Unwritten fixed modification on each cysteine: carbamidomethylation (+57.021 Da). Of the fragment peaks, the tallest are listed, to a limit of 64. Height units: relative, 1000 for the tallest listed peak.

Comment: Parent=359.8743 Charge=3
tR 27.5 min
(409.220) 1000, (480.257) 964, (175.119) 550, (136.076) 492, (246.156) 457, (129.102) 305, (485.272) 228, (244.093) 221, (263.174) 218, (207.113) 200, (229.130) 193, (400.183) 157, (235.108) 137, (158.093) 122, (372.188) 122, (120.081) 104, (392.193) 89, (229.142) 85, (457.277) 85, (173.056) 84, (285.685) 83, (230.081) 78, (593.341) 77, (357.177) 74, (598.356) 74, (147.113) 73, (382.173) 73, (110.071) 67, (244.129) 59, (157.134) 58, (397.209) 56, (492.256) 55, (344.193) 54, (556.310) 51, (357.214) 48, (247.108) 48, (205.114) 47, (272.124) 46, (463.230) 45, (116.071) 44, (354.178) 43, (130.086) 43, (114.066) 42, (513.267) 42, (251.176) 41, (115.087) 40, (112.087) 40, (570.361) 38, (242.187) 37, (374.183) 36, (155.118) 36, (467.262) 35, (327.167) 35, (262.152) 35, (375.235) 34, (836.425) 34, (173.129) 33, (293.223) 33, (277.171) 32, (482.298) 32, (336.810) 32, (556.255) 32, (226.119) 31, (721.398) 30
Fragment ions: 175.12 = y1 +R; 246.16 = y2 +A; 409.22 = y3 +Y; 205.11 = y3++; 480.26 = y4 +A; 593.34 = y5 +L; 721.40 = y7 +GA; 836.43 = y8 +D; 242.19 = b2 +LK; 357.21 = b3 +D; 485.27 = b5 +GA; 598.36 = b6 +L; 158.09 = y1-NH3; 229.13 = y2-NH3; 392.19 = y3-NH3; 463.23 = y4-NH3; 397.21 = b4-NH3; 467.26 = b5-H2O; 457.28 = a5; 570.36 = a6; 173.06 = int. DG; 207.11 = int. AY-CO; 235.11 = int. AY; 244.09 = int. DGA; 244.13 = int. KD; 357.18 = int. DGAL; 372.19 = int. KDGA; 112.09 = imm(R-NH3); 136.08 = imm(Y)
Best candidate: LKDGALAYAR (high)
Chemical formula: C48H80N14O14 | Precursor mass error: +3.0 ppm | Backbone bonds with an ion: 7 of 9 | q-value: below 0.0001 | Precursor neutral mass: 1076.601 Da | Order not fixed by the main ion series: L1-K2, G4-A5

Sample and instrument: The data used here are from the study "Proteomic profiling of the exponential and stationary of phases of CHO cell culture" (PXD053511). This one is from Cricetulus griseus. Experimental condition: strain: CHO-K1GS (non-antibody producing); material: cell pellet; medium: CD FortiCHO with 4 mM L-glutamine; treatment: cycloheximide before harvest; dose: 100 µg/ml for 5 min; time: 96 h (exponential phase). Proteolytic enzyme: trypsin. Precursors were fragmented using HCD; instrument: Orbitrap Eclipse.